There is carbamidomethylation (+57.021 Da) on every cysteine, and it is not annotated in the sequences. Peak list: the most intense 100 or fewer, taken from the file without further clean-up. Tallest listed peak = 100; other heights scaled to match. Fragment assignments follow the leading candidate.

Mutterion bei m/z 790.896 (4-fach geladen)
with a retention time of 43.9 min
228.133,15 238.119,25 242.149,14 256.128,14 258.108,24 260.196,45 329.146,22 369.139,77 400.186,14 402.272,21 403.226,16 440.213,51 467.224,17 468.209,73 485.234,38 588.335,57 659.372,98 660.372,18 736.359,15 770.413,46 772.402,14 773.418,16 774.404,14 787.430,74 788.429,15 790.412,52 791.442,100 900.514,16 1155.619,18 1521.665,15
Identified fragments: 260.196: y2+ +IK | 402.272: y4+ +AA | 588.335: y6+ +AD | 659.372: y7+ +A | 787.430: y8+ +Q | 900.514: y9+ +L | 329.146: b3+ +QAE | 485.234: b5+ +GV | 369.139: b4-NH3+ | 467.224: b5-H2O+ | 468.209: b5-NH3+ | 238.119: internal PGT-H2O | 242.149: internal LQ | 256.128: internal PGT | 258.108: internal QE | 660.372: y7+ isotope | 788.429: y8+ isotope
Peptide call: QAEGVLSSQEYVLSHTEM[+15.9949]PGTLQAADAAIK [highly likely]
Elemental formula: C135H218N36O49S
Cleavages seen: 8 of 29
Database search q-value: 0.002
Taxon: Homo sapiens
Residues the ladder does not order: Q1-E3, G4-V5, L6-T21, A25-D26, I29-K30

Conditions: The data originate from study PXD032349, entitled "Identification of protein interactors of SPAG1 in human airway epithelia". Source species: Homo sapiens. Digested with trypsin. Acquisition details: instrument Q Exactive HF, fragmentation HCD.